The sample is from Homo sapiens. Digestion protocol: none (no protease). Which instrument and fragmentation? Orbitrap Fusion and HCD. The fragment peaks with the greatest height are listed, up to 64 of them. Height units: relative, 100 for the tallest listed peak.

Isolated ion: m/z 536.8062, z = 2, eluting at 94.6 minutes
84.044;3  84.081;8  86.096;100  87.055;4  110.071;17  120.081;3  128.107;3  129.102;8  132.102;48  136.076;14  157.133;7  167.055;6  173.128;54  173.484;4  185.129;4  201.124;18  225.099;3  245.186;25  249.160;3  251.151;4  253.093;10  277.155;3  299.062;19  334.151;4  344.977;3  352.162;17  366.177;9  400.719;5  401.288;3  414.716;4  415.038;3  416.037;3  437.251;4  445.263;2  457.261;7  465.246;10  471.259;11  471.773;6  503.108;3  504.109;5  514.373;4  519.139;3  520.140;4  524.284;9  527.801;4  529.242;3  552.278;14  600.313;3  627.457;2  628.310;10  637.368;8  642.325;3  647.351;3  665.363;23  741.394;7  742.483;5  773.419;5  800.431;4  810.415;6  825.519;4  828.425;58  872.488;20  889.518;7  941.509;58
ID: SLVDHLYLL (confidence 98%)
Modifications: none; Calculated monoisotopic mass: 1071.5964 Da; Precursor error: +1.3 ppm; Explained intensity: 77%; Bonds covered: 6 of 8; Organism: Homo sapiens; Residues the ladder does not order: S1-L2, D4-H5
Ions assigned: immonium L/I 86.096, b7 828.425, b8 941.509, a2 173.128, y1 132.102, y2 245.186, b6 665.363, y7 872.488, b2 201.124, immonium H 110.071, int(VDH) 352.162, immonium Y 136.076, b5 552.278, b8^2+ 471.259, int(LVDH) 465.246, int(DH) 253.093, a5 524.284, int(DHL) 366.177, a6 637.368, b7-H2O 810.415, y6 773.419, a7 800.431, b7^2+ 414.716, int(HL) 251.151, precursor-H2O^2+ 527.801, int(DHLY) 529.242, int(DH-CO) 225.099, int(LY-CO) 249.160, int(LY) 277.155, b6-H2O 647.351